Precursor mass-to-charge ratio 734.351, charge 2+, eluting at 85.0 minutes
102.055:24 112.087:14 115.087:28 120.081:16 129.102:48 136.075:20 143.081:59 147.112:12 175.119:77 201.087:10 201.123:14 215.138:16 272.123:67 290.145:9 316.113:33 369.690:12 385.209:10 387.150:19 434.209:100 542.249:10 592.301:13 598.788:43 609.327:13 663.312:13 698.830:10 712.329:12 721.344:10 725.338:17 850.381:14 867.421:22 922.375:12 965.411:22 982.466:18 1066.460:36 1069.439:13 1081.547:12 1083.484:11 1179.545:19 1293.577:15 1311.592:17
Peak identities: y1 +R at 175.119, y4 +FMR at 609.327, y6 +EE at 867.421, y6(2+) at 434.209, y8 +TD at 1083.484, y8(2+) at 542.249, y9(2+) +L at 598.788, y10(2+) +E at 663.312, y11(2+) +A at 698.830, b2 +AA at 143.081, b3 +E at 272.123, b4 +L at 385.209, b11 at 1293.577, y4-NH3 at 592.301, y5-NH3 at 721.344, y6-NH3 at 850.381, y7-NH3 at 965.411, y8-NH3 at 1066.460, y9-NH3 at 1179.545, a2 at 115.087, prec-H2O(2+) at 725.338, int(AE) at 201.087, int(LT) at 215.138, imm. E at 102.055, imm. R-NH3 at 112.087, imm. F at 120.081
Top hit: AAELTDEEFMRR
Estimated probability: 99%
Alternatives: none in contention
Mods: none | Calculated mass: 1466.6824 Da | Intensity explained: 73% | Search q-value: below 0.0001 | Measured neutral mass: 1466.687 Da

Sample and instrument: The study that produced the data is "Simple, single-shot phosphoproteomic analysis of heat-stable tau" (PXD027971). Species in the dataset: Macaca mulatta and Rattus norvegicus. Sample details: material: dorsolateral prefrontal cortex; time: 25.3 years of age; age group: aged; extract: heat-stable fraction, total lysate (unenriched). The sample was digested using trypsin. The mass spectrometer used for acquisition was Q Exactive.